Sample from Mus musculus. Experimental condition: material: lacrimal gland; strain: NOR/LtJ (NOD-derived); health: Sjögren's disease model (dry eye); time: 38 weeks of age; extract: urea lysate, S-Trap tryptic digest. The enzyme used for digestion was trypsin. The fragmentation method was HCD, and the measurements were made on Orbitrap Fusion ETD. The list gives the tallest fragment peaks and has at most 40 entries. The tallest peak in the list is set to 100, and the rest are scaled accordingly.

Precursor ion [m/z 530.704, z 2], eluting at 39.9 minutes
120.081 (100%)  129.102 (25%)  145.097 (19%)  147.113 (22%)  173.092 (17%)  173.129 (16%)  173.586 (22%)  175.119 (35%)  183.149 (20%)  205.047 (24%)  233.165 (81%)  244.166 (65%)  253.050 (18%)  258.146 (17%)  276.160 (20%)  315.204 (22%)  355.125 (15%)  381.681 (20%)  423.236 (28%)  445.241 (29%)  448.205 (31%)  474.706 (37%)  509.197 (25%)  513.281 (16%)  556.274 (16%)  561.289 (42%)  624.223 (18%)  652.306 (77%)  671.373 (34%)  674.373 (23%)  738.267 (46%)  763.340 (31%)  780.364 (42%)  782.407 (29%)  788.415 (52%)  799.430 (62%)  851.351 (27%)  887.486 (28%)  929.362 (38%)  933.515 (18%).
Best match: MC(mmts)QGGDFTR (very high)
Molecular formula: C41H65N13O14S3
Theoretical neutral mass: 1059.3936 Da
Backbone bonds with an ion: 5 of 8
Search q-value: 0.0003
Protein: Peptidyl-prolyl cis-trans isomerase A (Ppia, P17742)
Neutral mass: 1059.393 Da
Order not fixed by the main ion series: G4-D6, F7-T8
Peaks accounted for: imm(F) (120.081) | y1 (175.119) | a2 (253.050) | y7-18(2+) (381.681) | y3 (423.236) | y6 (652.306) | y7-17 (763.340) | y7 (780.364) | y8 (929.362)